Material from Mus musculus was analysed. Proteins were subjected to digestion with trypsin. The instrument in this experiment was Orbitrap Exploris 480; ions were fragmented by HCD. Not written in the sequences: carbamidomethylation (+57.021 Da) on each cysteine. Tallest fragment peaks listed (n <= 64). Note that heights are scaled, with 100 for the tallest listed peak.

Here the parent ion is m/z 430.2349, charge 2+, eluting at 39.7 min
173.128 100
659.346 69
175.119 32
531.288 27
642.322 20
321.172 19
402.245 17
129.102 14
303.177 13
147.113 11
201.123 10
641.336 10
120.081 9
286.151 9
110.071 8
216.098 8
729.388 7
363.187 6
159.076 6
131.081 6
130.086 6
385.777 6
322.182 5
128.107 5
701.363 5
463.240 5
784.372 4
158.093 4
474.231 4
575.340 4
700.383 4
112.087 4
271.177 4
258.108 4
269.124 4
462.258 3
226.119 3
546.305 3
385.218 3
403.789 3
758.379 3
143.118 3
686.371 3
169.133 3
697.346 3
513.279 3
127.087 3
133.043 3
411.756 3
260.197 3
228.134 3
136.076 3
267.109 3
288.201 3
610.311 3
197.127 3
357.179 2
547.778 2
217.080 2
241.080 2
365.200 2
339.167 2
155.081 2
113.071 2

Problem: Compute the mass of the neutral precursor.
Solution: Take the m/z, subtract 1.00728, multiply what remains by 2, and you get 858.455 Da.

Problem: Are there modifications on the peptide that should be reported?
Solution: Nope.

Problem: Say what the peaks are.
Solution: 112.09 (imm R-17), 158.09 (y1-17), 173.13 (a2), 175.12 (y1), 201.12 (b2), 228.13 (int. VQ), 258.11 (int. QE), 286.15 (y2-17), 303.18 (y2), 321.17 (y5-18^2), 339.17 (int. QEV-18), 357.18 (int. QEV), 385.22 (y3-17), 402.25 (y3), 513.28 (y4-18), 531.29 (y4), 641.34 (y5-18), 642.32 (y5-17), 659.35 (y5)

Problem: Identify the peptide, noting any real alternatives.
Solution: SIQEVQR, 99%
Probable co-eluting peptide: TCDESSFCKR, 3+, precursor 430.51. Ions: 463.24 (y3), 610.31 (y4), 697.35 (y5), 784.37 (y6)